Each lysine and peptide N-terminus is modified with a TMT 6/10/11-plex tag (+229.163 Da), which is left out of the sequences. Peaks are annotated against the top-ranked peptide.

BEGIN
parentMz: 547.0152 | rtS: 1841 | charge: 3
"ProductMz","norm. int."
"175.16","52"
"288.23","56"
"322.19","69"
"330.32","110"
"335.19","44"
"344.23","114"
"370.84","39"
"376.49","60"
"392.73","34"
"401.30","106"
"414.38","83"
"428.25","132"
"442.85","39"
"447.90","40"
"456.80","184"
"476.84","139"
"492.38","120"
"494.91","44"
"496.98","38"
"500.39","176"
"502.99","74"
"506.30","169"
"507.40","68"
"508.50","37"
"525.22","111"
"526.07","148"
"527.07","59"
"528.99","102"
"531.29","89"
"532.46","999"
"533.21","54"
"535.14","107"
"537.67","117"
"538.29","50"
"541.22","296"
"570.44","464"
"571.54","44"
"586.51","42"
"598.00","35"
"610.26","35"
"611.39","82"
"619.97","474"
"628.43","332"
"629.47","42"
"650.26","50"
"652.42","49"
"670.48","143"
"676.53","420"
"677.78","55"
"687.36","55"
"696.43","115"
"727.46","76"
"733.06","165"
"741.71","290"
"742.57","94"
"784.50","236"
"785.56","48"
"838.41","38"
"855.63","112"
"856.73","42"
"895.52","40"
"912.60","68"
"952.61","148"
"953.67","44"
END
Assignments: 175.16: y1; 288.23: y2; 401.30: y3; 500.39: y4; 628.43: y5; 727.46: y6; 952.61: y9; 476.84: y9(2+); 586.51: b3; 687.36: b4; 344.23: b4(2+); 912.60: b7; 456.80: b7(2+); 506.30: b8(2+); 570.44: b9(2+); 619.97: b10(2+); 676.53: b11(2+); 733.06: b12(2+); 670.48: b4-NH3; 895.52: b7-NH3; 428.25: y8(2+) or b6(2+); 784.50: y7 or b5; 855.63: y8 or b6; 541.22: p-H2O(3+); 629.47: y5 iso1; 953.67: y9 iso1
What it could be:
1. RLSTPAGVQVILR [98%]
Calculated mass: 1638.0144 Da
Share of listed intensity explained: 54%
Backbone bonds with an ion: 8 of 12
Protein match: Large ribosomal subunit protein bL34m (MRPL34, Q9BQ48)
Position in protein: 69-81
Precursor neutral mass: 1638.024 Da

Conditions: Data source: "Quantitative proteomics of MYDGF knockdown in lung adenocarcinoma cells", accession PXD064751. Taxonomy: Homo sapiens. Enzyme used for proteolysis: trypsin. Instrument = Orbitrap Fusion Lumos; fragmentation = CID. Fragments were measured at unit resolution, so match them within 0.5 m/z.